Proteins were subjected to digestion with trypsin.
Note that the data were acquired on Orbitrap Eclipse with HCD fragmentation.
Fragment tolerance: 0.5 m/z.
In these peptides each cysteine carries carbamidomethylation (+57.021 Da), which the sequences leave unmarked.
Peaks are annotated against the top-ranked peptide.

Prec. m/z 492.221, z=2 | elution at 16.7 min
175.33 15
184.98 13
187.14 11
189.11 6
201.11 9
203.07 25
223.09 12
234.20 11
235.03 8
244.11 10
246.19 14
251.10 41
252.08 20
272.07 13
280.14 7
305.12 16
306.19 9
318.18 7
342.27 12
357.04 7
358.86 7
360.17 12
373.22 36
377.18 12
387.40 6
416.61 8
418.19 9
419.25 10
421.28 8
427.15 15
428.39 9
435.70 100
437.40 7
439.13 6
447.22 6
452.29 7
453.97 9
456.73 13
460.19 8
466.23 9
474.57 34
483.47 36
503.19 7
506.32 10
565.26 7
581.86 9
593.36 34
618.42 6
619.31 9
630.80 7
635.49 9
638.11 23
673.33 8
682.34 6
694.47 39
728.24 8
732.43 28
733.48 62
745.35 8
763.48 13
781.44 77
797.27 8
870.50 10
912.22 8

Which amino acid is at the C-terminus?
K (lysine).

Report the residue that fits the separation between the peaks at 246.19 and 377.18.
The gap is 130.99, which matches methionine (M), residue mass 131.04.

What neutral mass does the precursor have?
982.427 Da, the result of (m/z minus 1.00728) times 2.

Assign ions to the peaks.
246.19: y2 +VK
377.18: y3 +M
506.32: y4 +E
593.36: y5 +S
694.47: y6 +T
781.44: y7 +S
203.07: b2 +DS
272.07: b3-18
373.22: b4-18
460.19: b5-18
483.47: parent-18^2

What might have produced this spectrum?
#1 DSSTSEMVK: 0.99

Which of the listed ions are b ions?
b2.